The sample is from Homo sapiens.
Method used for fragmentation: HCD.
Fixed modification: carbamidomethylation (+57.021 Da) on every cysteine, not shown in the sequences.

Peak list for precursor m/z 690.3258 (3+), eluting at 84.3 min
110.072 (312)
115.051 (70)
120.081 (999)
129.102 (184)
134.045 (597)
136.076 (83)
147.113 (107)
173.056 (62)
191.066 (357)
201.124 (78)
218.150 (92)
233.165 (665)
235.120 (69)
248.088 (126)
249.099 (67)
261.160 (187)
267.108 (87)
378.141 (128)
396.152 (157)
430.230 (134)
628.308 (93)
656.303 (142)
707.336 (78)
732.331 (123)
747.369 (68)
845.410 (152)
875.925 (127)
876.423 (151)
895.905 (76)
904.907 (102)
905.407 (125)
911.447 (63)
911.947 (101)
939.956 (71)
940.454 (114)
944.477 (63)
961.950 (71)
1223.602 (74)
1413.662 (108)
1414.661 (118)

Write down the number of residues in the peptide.
The peptide is 19 residues long.

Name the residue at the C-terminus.
Aspartate, written D.

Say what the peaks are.
ion	m/z
y1+	134.045
y2+	191.066
y3+	248.088
y7+	732.331
y8+	845.410
y9+	944.477
y14+	1413.662
y14++	707.336
y17++	904.907
b2+	261.160
b5+	656.303
b13++	747.369
b15++	875.925
b16++	911.447
b17++	939.956
y2-H2O+	173.056
y17-H2O++	895.905
a2+	233.165
a5+	628.308
internal GG	115.051
internal HP	235.120
internal EH-H2O	249.099
internal EH	267.108
internal EEH-H2O	378.141
internal EEH	396.152
imm(H)	110.072
imm(F)	120.081
b15++ 13C	876.423
y17++ 13C	905.407
b16++ 13C	911.947
b17++ 13C	940.454
y14+ 13C	1414.661

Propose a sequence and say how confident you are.
FLEEHPGGEEVLREQAGGD
ID confidence: near certain, 99%

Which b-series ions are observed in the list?
b2, b5, b13, b15, b16 and b17.